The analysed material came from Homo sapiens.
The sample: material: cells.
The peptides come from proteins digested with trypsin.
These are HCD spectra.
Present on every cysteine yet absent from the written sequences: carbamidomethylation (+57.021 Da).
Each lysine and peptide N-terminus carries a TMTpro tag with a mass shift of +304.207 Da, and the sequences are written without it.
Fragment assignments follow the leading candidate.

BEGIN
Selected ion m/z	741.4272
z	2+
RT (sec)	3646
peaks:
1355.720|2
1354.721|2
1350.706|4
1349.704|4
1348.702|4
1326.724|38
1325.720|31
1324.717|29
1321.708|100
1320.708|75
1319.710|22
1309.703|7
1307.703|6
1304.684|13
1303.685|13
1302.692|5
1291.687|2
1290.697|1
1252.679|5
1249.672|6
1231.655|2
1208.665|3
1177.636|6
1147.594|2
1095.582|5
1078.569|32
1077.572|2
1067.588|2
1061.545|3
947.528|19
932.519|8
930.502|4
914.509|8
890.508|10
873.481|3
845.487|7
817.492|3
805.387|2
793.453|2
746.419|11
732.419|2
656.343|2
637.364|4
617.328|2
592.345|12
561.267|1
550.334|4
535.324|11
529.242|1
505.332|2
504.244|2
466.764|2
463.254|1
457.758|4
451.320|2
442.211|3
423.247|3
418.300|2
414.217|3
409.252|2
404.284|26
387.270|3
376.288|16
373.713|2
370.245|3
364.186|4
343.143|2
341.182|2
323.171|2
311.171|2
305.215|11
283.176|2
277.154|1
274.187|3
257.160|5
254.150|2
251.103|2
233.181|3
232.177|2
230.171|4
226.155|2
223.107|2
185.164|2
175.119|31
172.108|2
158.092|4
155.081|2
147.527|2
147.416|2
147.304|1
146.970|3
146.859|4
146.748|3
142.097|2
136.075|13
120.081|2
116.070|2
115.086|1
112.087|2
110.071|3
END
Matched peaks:
| m/z | ion |
|---|---|
| 175.119 | y1 |
| 274.187 | y2 |
| 387.270 | y3 |
| 550.334 | y4 |
| 637.364 | y5 |
| 793.453 | y7 |
| 890.508 | y8 |
| 947.528 | y9 |
| 1078.569 | y10 |
| 404.284 | b1 |
| 535.324 | b2 |
| 592.345 | b3 |
| 746.419 | b5 |
| 845.487 | b6 |
| 932.519 | b7 |
| 1095.582 | b8 |
| 1208.665 | b9 |
| 158.092 | y1-NH3 |
| 257.160 | y2-NH3 |
| 370.245 | y3-NH3 |
| 873.481 | y8-NH3 |
| 930.502 | y9-NH3 |
| 1061.545 | y10-NH3 |
| 914.509 | b7-H2O |
| 1077.572 | b8-H2O |
| 376.288 | a1 |
| 817.492 | a6 |
| 1067.588 | a8 |
| 732.419 | precursor-H2O^2 |
| 254.150 | internal-PGV |
| 311.171 | internal-GPGV |
| 341.182 | internal-PGVS |
| 343.143 | internal-MGPG |
| 364.186 | internal-SYL |
| 463.254 | internal-VSYL |
| 504.244 | internal-PGVSY |
| 617.328 | internal-PGVSYL |
| 112.087 | imm R-NH3 |
| 136.075 | imm Y |
| 305.215 | tag ion |
Ranked matches:
1) VMGPGVSYLVR: 99%
Monoisotopic mass: 1480.8397 Da
Mass error: +0.1 ppm
Cleavages seen: 10 of 10
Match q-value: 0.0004
Protein match: SHC-transforming protein 1 (SHC1, P29353)
Protein positions: 155-165
Measured neutral mass: 1480.840 Da